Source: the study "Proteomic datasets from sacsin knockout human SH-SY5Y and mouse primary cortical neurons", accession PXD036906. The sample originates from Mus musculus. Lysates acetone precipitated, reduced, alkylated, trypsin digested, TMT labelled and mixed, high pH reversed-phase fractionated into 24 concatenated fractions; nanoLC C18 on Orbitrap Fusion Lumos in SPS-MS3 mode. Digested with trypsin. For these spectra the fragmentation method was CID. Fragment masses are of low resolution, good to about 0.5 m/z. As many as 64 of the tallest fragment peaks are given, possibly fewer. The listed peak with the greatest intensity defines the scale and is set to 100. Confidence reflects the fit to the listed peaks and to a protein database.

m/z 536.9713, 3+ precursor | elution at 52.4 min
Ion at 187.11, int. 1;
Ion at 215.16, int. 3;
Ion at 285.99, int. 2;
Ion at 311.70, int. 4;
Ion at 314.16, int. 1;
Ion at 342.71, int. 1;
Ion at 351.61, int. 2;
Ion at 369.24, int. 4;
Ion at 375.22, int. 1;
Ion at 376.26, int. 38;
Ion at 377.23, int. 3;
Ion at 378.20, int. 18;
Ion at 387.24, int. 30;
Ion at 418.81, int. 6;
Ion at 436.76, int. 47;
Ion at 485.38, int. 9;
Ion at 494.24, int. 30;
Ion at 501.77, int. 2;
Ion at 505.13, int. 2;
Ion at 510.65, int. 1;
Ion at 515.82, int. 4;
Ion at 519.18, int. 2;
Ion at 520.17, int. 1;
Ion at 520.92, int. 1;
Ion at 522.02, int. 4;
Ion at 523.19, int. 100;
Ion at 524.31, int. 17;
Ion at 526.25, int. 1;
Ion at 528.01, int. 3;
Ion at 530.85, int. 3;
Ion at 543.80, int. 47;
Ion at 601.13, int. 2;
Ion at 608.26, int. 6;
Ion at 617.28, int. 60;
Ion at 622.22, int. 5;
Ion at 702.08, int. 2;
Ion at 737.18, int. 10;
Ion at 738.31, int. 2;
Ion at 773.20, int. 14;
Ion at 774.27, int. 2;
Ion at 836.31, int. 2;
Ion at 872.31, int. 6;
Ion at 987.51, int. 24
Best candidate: [TMT6plex]-ENQTAVDVFK[TMT6plex] (99%)
Theoretical neutral mass: 1607.8925 Da | Backbone bonds with an ion: 7 of 9 | Taxon: Mus musculus
Fragment assignments: {"y3++": 311.70, "y4++": 369.24, "y1": 376.26, "y1 M+1": 377.23, "b5-H2O++": 378.20, "b5++": 387.24, "y5++": 418.81, "b6++": 436.76, "b7-H2O++": 485.38, "b7++": 494.24, "y2": 523.19, "y2 M+1": 524.31, "p-H2O+++": 530.85, "b8++": 543.80, "b3": 601.13, "b9-H2O++": 608.26, "b9++": 617.28, "y3": 622.22, "b4": 702.08, "y4": 737.18, "y4 M+1": 738.31, "b5": 773.20, "b5 M+1": 774.27, "y5": 836.31, "b6": 872.31, "b7": 987.51}